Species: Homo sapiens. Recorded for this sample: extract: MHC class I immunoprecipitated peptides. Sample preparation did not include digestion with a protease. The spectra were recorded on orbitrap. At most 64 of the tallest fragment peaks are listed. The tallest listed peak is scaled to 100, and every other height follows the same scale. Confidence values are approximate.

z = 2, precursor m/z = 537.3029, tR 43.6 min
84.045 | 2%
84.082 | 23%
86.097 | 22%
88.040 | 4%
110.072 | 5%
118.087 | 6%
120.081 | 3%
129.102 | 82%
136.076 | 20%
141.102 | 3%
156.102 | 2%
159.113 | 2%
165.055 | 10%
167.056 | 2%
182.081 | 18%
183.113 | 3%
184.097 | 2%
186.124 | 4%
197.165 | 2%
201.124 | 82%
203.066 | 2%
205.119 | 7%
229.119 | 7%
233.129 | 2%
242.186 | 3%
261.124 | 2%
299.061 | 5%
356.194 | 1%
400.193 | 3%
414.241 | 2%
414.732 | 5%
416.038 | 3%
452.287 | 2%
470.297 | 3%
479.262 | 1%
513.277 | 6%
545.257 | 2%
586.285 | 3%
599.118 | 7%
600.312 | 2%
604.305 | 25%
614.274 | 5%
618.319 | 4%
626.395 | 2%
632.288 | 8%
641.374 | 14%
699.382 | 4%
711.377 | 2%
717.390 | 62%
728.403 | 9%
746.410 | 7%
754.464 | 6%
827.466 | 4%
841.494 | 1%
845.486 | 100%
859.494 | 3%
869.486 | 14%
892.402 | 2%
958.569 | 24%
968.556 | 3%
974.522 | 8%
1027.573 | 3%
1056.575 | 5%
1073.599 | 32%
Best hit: DIKIRQDSV
Est. probability: 90%
Next best: VEKIQRDVS [5%]
Different peptides fit this precursor.
Mods: none
Elemental formula: C45H80N14O16
Bonds covered: 8 of 8
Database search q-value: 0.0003
Protein match: Heat shock factor protein 1 (HSF1, Q00613)
Location: 129-137
Species: Homo sapiens
Residues whose order the peaks leave open: none
Peaks accounted for, assuming the first: 845.486: y7; 201.124: a2; 717.390: y6; 1073.599: prec; 604.305: y5; 958.569: y8; 84.082: immonium K-17; 86.097: immonium L/I; 869.486: b7; 205.119: y2; 229.119: b2; 118.087: y1; 754.464: b6; 513.277: IRQD internal; 414.732: y7-17^2+; 88.040: a1; 699.382: y6-18; 470.297: b4; 242.186: IK internal; 400.193: RQD internal; 626.395: b5; 203.066: DS internal; 84.045: immonium Q-17; 452.287: b4-18; 414.241: y7-18^2+; 841.494: a7